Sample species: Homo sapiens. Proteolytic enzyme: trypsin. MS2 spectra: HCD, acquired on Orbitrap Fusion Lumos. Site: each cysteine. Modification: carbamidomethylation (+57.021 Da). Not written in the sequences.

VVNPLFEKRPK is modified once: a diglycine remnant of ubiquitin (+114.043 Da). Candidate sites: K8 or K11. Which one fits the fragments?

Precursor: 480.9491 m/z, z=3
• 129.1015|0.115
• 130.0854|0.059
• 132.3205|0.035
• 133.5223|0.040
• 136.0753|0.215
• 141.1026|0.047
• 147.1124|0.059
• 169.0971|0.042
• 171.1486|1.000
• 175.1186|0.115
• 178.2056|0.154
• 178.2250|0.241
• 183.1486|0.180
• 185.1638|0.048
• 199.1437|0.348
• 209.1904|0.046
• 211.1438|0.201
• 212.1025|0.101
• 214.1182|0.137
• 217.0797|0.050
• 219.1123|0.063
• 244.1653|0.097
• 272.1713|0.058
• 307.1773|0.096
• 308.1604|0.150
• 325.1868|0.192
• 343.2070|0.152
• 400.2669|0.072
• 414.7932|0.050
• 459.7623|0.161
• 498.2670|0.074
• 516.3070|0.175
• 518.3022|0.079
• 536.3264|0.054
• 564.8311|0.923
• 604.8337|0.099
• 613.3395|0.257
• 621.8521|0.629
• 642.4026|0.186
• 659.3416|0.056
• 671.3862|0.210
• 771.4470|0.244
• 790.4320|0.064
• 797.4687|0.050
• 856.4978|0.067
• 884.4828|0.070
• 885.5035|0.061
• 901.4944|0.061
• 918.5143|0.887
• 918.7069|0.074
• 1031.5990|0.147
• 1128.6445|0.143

Site = K8; peptide = VVNPLFEK[GG]RPK. Checked against y1 at 147.1124, y2 at 244.1653 and y3 at 400.2669: K8 fits, no fit for K11.

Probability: 99%
Annotated peaks:
mz,ion
129.1015,y1-H2O
130.0854,y1-NH3
147.1124,y1
171.1486,a2
183.1486,internal-PL-CO
199.1437,b2
211.1438,internal-PL
212.1025,internal-NP
214.1182,internal-VN
244.1653,y2
325.1868,internal-NPL
400.2669,y3
459.7623,y6²⁺
516.3070,y7²⁺
564.8311,y8²⁺
613.3395,y9-NH3²⁺
621.8521,y9²⁺
642.4026,y4
671.3862,y10²⁺
771.4470,y5
901.4944,y6-NH3
918.5143,y6
1031.5990,y7
1128.6445,y8